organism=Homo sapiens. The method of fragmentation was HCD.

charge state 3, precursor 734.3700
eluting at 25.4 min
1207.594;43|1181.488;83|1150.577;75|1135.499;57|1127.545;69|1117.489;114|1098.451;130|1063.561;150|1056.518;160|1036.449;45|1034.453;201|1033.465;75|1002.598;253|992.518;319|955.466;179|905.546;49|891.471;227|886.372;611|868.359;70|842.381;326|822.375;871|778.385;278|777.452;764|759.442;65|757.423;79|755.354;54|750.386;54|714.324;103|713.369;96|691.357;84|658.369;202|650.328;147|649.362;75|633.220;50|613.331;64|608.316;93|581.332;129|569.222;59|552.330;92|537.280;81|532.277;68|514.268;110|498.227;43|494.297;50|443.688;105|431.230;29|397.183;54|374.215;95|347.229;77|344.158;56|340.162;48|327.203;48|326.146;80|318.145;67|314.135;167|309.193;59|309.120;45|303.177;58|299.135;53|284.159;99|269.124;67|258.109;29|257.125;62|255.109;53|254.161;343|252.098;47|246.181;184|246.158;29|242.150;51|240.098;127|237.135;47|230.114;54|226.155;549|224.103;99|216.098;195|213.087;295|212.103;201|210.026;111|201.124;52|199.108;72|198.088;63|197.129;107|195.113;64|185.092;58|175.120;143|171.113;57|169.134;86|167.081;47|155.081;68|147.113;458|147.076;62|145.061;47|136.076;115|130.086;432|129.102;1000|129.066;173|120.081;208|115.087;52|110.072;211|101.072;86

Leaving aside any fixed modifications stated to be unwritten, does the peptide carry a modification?
Yes. To be listed: oxidation on M5.

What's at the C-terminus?
It is lysine (K).

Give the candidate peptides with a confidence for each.
PRPTM[Oxidation]DGDPDTPKPVSFTVK - high

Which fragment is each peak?
129.102 y1-18, 822.375 b8-64, 777.452 y7, 886.372 b8, 147.113 y1, 130.086 y1-17, 254.161 b2, 1002.598 y9, 120.081 imm F, 658.369 y12^2, 1034.453 b10-64, 246.181 y2, 314.135 int(PDT), 650.328 b6-64, 1098.451 b10, 581.332 y5, 443.688 b8^2, 714.324 b6, 284.159 int(PVS), 552.330 y10^2, 1181.488 b11-18, 347.229 y3, 649.362 y12-18^2, 868.359 b8-18, 532.277 int(PVSFT), 759.442 y7-18, 309.193 int(TPK-18), 1135.499 b11-64, 633.220 int(PTM[Oxidation]DGD), 494.297 y4, 905.546 y8, 327.203 int(TPK), 237.135 b2-17, 431.230 int(PVSF)

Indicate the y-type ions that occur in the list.
y1, y2, y3, y4, y5, y7, y8, y9, y10 and y12.

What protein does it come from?
Cathelicidin antimicrobial peptide (CAMP, P49913), residues 63 to 82.

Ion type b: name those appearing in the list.
b2, b6, b8 and b10.